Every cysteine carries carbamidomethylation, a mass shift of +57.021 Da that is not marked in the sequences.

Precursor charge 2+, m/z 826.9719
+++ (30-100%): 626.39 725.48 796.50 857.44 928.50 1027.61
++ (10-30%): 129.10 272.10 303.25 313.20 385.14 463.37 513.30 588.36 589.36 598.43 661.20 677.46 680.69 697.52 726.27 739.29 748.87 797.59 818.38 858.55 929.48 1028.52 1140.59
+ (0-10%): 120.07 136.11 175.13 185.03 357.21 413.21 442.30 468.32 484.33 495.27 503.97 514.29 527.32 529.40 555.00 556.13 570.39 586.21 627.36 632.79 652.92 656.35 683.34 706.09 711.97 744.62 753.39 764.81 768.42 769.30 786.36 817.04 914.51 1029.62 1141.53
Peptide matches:
* KLAEAIVAPVSAAEQR (very high, 99%)
Molecular formula: C72H125N21O23; Precursor error: +2.1 ppm; Cleavages seen: 9 of 15; Precursor neutral mass: 1651.929 Da; Order not fixed by the main ion series: K1-A3, P9-V10, S11-E14
Interpreted peaks: 175.13 = y_1, 303.25 = y_2, 313.20 = b_3, 442.30 = b_4, 495.27 = b_5-H2O, 513.30 = b_5, 598.43 = a_6, 626.39 = b_6, 627.36 = b_6 isotope, 661.20 = y_6, 697.52 = a_7 or y_14-H2O^2, 725.48 = b_7, 768.42 = a_8, 796.50 = b_8, 797.59 = b_8 isotope, 857.44 = y_8, 858.55 = y_8 isotope, 928.50 = y_9, 929.48 = y_9 isotope, 1027.61 = y_10, 1028.52 = y_10 isotope, 1140.59 = y_11, 1141.53 = y_11 isotope

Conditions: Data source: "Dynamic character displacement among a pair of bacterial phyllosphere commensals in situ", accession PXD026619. The study's record names Rhizobium sp. Leaf68 and Sphingomonas sp. Leaf257. Proteolysis was carried out with trypsin. Instrument and fragmentation method: Orbitrap Fusion, HCD. The fragment scans are low resolution (about ±0.5 m/z).